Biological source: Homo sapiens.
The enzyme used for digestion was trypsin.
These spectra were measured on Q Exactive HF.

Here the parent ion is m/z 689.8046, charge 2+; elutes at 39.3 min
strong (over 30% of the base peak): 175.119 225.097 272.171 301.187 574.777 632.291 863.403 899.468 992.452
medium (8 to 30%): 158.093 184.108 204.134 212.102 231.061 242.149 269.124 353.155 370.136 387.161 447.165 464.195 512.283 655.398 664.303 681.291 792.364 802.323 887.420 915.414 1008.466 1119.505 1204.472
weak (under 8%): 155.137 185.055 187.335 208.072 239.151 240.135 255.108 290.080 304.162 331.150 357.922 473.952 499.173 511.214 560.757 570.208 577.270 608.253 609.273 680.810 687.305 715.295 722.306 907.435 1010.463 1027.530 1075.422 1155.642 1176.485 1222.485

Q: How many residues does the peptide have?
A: Its length is 11 residues.

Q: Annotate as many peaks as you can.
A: y1-NH3+ 158.093 | y1+ 175.119 | b2+ 231.061 | int(C[+57.0215]E) 290.080 | y2+ 304.162 | b3-NH3+ 370.136 | b3+ 387.161 | y3-NH3+ 447.165 | y3+ 464.195 | b4-NH3+ 499.173 | b5-NH3+ 570.208 | y9++ 574.777 | y4+ 577.270 | y10++ 632.291 | y5+ 664.303 | parent-NH3++ 681.291 | a6+ 687.305 | b6+ 715.295 | y6+ 792.364 | b7+ 802.323 | y7+ 863.403 | a8+ 887.420 | b8+ 915.414 | y8+ 992.452 | a10+ 1176.485 | b10+ 1204.472

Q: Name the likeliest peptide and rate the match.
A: DDREAQSIC[+57.0215]ER [99%]

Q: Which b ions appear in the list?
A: b2, b3, b6, b7, b8 and b10.

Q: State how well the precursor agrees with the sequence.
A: Compared with the calculated m/z (689.8044), the error amounts to +0.3 ppm.

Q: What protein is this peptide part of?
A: AP-1 complex subunit beta-1 (AP1B1, Q10567), residues 233 to 243; number of other genes with the same peptide: 1.

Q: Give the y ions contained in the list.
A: y1, y2, y3, y4, y5, y6, y7, y8, y9 and y10.